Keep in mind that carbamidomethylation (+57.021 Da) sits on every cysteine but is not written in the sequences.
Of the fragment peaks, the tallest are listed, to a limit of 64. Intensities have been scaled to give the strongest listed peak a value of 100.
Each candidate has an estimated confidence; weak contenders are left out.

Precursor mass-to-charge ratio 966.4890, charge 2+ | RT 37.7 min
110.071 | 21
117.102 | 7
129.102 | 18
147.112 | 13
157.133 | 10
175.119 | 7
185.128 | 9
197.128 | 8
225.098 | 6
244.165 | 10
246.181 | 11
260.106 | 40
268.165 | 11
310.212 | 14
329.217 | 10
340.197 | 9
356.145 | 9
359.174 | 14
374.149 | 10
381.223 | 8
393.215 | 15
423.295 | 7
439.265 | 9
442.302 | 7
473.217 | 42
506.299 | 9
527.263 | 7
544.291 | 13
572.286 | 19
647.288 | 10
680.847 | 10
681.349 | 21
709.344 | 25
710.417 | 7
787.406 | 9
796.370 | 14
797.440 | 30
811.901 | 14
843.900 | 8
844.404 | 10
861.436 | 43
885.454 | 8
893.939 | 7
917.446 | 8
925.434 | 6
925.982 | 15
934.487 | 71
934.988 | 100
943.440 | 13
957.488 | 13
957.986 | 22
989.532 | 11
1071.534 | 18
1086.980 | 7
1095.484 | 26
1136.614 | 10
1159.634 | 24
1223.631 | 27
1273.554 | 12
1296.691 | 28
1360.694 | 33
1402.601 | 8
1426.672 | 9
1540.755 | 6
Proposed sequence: VCVNVHSFKPEELM(ox)VK (prob. 99%)
Calculated mass: 1930.9645 Da
Mass error: -0.5 ppm
Backbone bonds with an ion: 12 of 15
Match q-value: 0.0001
Protein's organism: Homo sapiens
Observed mass: 1930.963 Da
Peak labels:
- imm(H), 110.07
- y1-H2O+, 129.10
- y1+, 147.11
- int. HS, 225.10
- y2+, 246.18
- b2+, 260.11
- y3-CH4SO+, 329.22
- int. PEE, 356.15
- b3+, 359.17
- int. CVN, 374.15
- y3+, 393.22
- y4-CH4SO+, 442.30
- b4+, 473.22
- y4+, 506.30
- b9-H2O++, 527.26
- a5+, 544.29
- b5+, 572.29
- y11++, 680.85
- a6+, 681.35
- b6+, 709.34
- y13++, 787.41
- b7+, 796.37
- y7-CH4SO+, 797.44
- b14++, 843.90
- y7-NH3+, 844.40
- y7+, 861.44
- b8-H2O+, 925.43
- p-CH4SO++, 934.49
- p-CH4SO++ isotope, 934.99
- b8+, 943.44
- p-H2O++, 957.49
- p-H2O++ isotope, 957.99
- y8+, 989.53
- b9+, 1071.53
- y10-CH4SO+, 1159.63
- y10+, 1223.63
- y11-CH4SO+, 1296.69
- y11+, 1360.69
- b12+, 1426.67

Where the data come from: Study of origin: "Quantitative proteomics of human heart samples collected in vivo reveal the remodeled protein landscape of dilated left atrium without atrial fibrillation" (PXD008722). Derived from Homo sapiens. Experimental condition: material: right atrium biopsy; clinical group: mitral valve regurgitation; fraction: 12. Protease used: trypsin. Fragment spectra were generated by HCD and measured on Q Exactive.